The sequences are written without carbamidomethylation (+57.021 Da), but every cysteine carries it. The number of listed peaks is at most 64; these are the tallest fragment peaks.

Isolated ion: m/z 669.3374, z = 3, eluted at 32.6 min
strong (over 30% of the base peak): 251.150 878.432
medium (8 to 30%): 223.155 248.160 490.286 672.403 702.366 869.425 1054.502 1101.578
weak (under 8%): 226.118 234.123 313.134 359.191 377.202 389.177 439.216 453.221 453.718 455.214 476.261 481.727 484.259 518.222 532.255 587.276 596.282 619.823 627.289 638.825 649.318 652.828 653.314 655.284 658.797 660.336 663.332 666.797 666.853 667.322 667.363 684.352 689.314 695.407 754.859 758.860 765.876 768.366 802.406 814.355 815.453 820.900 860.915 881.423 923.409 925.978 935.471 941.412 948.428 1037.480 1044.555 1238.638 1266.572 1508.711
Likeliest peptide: HLPQYEHGTQLPDLETK (high)
Elemental formula: C89H136N24O29 | Calculated mass: 2004.9905 Da | Bond coverage: 12 of 16 | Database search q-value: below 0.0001 | Observed mass: 2004.990 Da
Fragment annotation: {"y15(2+)": 878.432, "b2": 251.150, "a2": 223.155, "y6": 702.366, "y4": 490.286, "y10": 1101.578, "y2": 248.160, "y15-18(2+)": 869.425, "y7": 815.453, "int PDLE": 455.214, "b6": 768.366, "b10(2+)": 596.282, "int PQYE": 518.222, "y11": 1238.638, "y11(2+)": 619.823, "int PQ": 226.118, "b11(2+)": 652.828, "b13(2+)": 758.860, "precursor-18(3+)": 663.332, "b8(2+)": 481.727, "b9(2+)": 532.255, "int PQYEH": 655.284, "y9": 1044.555, "y12(2+)": 684.352, "y3": 377.202, "b10-18(2+)": 587.276, "y13(2+)": 765.876, "y16-18(2+)": 925.978, "y3-18": 359.191, "b4": 476.261, "y14-18(2+)": 820.900, "b7(2+)": 453.221}

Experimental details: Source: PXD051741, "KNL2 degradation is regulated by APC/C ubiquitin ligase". Taxonomy: Arabidopsis thaliana. Sample conditions: extract: IgG bead affinity purification, in-gel tryptic digest. Protease for the digest: trypsin. Spectra from maXis.